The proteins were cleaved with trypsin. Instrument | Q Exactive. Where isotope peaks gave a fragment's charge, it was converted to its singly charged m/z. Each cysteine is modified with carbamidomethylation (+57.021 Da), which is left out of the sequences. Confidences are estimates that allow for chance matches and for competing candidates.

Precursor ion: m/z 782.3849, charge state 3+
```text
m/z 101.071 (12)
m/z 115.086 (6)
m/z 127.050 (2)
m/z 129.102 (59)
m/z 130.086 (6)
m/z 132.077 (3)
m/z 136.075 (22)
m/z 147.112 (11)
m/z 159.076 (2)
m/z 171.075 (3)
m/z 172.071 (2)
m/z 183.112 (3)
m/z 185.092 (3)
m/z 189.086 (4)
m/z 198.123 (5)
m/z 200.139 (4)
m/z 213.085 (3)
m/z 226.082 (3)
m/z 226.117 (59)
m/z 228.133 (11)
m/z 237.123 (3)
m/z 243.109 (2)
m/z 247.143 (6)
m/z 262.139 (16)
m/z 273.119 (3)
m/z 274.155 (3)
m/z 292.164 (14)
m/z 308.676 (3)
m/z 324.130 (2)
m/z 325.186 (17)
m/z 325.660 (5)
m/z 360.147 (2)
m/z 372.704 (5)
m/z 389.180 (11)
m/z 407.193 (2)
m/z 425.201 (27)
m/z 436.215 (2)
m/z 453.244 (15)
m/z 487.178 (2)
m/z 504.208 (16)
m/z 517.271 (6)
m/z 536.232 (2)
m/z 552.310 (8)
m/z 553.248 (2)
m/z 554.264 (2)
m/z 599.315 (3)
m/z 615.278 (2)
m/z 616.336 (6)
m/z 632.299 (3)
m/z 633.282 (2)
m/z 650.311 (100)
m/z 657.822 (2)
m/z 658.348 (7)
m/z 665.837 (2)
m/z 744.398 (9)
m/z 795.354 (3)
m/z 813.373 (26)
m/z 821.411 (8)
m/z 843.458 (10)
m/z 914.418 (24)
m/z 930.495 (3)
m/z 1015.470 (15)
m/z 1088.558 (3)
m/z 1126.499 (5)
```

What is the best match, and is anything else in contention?
KYPQVQVSTGNQTTYPQYDK
Probability correct: 0.99
Could also be: none found

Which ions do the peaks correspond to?
y(1) (147.112) | y(2) (262.139) | y(3) (425.201) | y(5) (650.311) | y(5)^2 (325.660) | y(6) (813.373) | y(6)^2 (407.193) | y(7) (914.418) | y(8) (1015.470) | b(2) (292.164) | b(4) (517.271) | b(5) (616.336) | b(5)^2 (308.676) | b(6) (744.398) | b(6)^2 (372.704) | b(7) (843.458) | b(8) (930.495) | b(10) (1088.558) | b(12)^2 (665.837) | y(1)-H2O (129.102) | y(1)-NH3 (130.086) | y(4)-NH3 (536.232) | y(5)-H2O (632.299) | y(5)-NH3 (633.282) | y(6)-H2O (795.354) | y(9)-NH3 (1126.499) | b(2)-H2O (274.155) | b(5)-NH3 (599.315) | TG internal (159.076) | ST-H2O internal (171.075) | GN internal (172.071) | ST internal (189.086) | PQ-CO internal (198.123) | QV-CO internal (200.139) | PQ internal (226.117) | QV internal (228.133) | NQ internal (243.109) | TGN internal (273.119) | PQV internal (325.186) | STGN internal (360.147) | YPQ internal (389.180) | PQVQ internal (453.244) | PQYD internal (504.208) | PQVQV internal (552.310) | imm Q (101.071) | imm Y (136.075)